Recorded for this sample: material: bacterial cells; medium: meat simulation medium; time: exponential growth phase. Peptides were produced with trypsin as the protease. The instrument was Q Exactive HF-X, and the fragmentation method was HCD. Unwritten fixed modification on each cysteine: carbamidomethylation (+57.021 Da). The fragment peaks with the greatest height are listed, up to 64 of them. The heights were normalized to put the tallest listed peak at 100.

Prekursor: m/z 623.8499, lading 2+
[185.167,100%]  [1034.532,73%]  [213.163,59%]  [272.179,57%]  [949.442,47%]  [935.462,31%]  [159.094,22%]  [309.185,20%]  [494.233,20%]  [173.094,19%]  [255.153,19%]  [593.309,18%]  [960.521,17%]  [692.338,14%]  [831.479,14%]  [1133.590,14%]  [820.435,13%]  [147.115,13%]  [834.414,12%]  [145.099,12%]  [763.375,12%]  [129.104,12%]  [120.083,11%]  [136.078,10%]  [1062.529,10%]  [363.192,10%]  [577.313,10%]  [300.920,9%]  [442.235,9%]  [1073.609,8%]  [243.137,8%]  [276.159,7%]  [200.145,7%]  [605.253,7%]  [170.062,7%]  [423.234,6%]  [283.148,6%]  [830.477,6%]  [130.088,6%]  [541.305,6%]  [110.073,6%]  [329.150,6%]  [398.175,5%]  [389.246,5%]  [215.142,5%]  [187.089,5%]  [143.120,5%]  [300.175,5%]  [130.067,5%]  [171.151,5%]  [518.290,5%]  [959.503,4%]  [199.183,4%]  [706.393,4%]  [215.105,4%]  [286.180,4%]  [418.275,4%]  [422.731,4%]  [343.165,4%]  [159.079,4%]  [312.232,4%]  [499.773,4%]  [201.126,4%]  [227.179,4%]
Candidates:
#1 IVVDNIVMSEK: very strong, 99%
Precursor mass error: +17.1 ppm | Explained intensity: 46% | Cleavages seen: 9 of 10 | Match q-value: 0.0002
Annotated peaks:
y1	147.115
y2	276.159
y3	363.192
y4	494.233
y5	593.309
y6	706.393
y7	820.435
y8	935.462
y9	1034.532
b2	213.163
b3	312.232
b5	541.305
y1-H2O	129.104
y1-NH3	130.088
a2	185.167
internal-VD	215.105
internal-VDN	329.150
internal-DNI	343.165
internal-VDNI	442.235
Likely interfering peptide: TAIEAQLEEIK/2 at m/z 622.85, with b2 173.094, b3 286.180, y3 389.246, y4 518.290, y7 830.477